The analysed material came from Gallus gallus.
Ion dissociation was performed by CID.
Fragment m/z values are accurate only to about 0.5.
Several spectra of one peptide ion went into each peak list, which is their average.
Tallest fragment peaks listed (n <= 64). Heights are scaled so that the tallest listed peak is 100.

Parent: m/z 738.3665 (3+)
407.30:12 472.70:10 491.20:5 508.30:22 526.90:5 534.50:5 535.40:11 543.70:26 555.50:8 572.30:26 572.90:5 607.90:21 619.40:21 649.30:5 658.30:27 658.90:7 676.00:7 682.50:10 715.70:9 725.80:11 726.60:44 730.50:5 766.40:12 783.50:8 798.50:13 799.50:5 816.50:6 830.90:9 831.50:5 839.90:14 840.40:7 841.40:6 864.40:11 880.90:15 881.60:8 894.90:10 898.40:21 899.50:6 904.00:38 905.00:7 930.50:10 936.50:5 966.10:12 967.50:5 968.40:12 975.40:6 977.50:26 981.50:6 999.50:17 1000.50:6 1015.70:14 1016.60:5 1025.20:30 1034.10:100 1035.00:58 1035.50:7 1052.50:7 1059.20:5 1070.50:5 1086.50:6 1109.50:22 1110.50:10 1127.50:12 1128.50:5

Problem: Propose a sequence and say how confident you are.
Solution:
1. HWFLSAVCAAGATDTFQFLK (prob. 99%)

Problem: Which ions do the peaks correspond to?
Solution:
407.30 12 y3
472.70 10 b8(2+)
491.20 5 none
508.30 22 b9(2+)
526.90 5 none
534.50 5 none
535.40 11 y4
543.70 26 b10(2+)
555.50 8 none
572.30 26 b11(2+)
572.90 5 none
607.90 21 b12(2+)
619.40 21 none
649.30 5 none
658.30 27 b13(2+)
658.90 7 none
676.00 7 none
682.50 10 y5
715.70 9 b14(2+)
725.80 11 none
726.60 44 none
730.50 5 none
766.40 12 b15(2+) or y6-NH3
783.50 8 y6
798.50 13 none
799.50 5 none
816.50 6 none
830.90 9 b16-H2O(2+)
831.50 5 none
839.90 14 b16(2+)
840.40 7 none
841.40 6 none
864.40 11 none
880.90 15 none
881.60 8 none
894.90 10 b17-H2O(2+)
898.40 21 y7
899.50 6 y7 isotope
904.00 38 b17(2+)
905.00 7 none
930.50 10 none
936.50 5 none
966.10 12 none
967.50 5 none
968.40 12 b18-H2O(2+)
975.40 6 none
977.50 26 b18(2+)
981.50 6 y8-H2O
999.50 17 y8
1000.50 6 y8 isotope
1015.70 14 none
1016.60 5 none
1025.20 30 b19-H2O(2+)
1034.10 100 b19(2+)
1035.00 58 none
1035.50 7 none
1052.50 7 y9-H2O
1059.20 5 none
1070.50 5 y9
1086.50 6 b10
1109.50 22 none
1110.50 10 none
1127.50 12 y10
1128.50 5 y10 isotope

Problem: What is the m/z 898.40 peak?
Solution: m/z 898.40 is identified as y7, representing the last 7 residues (DTFQFLK), charge 1+.

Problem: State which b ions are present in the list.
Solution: b8, b9, b10, b11, b12, b13, b14, b16, b17, b18 and b19.

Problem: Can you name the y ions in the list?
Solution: y3, y4, y5, y6, y7, y8, y9 and y10.

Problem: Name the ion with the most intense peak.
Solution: m/z 1034.10 is identified as b19(2+), representing the first 19 residues (HWFLSAVCAAGATDTFQFL), charge 2+.